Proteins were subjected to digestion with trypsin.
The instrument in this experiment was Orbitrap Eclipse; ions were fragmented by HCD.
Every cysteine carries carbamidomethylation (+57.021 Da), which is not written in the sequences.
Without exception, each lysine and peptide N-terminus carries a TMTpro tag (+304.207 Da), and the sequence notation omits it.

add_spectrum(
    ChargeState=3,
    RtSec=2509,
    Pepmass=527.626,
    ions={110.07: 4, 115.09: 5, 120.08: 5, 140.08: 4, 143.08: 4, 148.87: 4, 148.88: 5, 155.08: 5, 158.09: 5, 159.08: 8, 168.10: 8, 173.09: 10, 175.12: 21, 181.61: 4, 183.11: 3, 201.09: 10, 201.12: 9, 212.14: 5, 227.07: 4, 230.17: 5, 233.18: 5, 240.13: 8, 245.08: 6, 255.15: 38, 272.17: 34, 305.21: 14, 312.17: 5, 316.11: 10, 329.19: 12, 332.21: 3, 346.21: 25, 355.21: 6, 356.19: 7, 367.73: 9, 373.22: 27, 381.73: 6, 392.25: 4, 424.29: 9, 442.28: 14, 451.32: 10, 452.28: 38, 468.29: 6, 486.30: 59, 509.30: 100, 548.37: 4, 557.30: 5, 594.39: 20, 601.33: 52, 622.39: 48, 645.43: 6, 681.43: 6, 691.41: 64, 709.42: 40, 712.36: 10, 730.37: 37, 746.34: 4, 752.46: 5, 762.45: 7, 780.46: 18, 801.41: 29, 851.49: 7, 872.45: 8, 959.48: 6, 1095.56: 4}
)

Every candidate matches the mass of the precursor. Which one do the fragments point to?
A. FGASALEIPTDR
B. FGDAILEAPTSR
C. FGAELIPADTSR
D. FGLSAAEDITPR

Candidate D. The counts of b and y ions that match are 6 for A, 3 for B, 3 for C and 16 for D.

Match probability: 99%
Ion assignments: 115.09 (internal AA-CO); 120.08 (F immonium); 143.08 (internal AA); 158.09 (y1-NH3); 159.08 (internal SA); 173.09 (internal AE-CO); 175.12 (y1); 183.11 (internal LS-H2O); 201.09 (internal AE); 201.12 (internal LS); 227.07 (internal ED-H2O); 245.08 (internal ED); 255.15 (y2-NH3); 272.17 (y2); 305.21 (cleaved tag); 316.11 (internal AED); 355.21 (y3-H2O); 356.19 (y3-NH3); 373.22 (y3); 424.29 (a1); 452.28 (b1); 468.29 (y4-H2O); 486.30 (y4); 509.30 (b2); 594.39 (a3); 601.33 (y5); 622.39 (b3); 681.43 (a4); 691.41 (b4-H2O); 709.42 (b4); 712.36 (y6-H2O); 730.37 (y6); 752.46 (a5); 762.45 (b5-H2O); 780.46 (b5); 801.41 (y7); 851.49 (b6); 872.45 (y8); 959.48 (y9); 1095.56 (b8)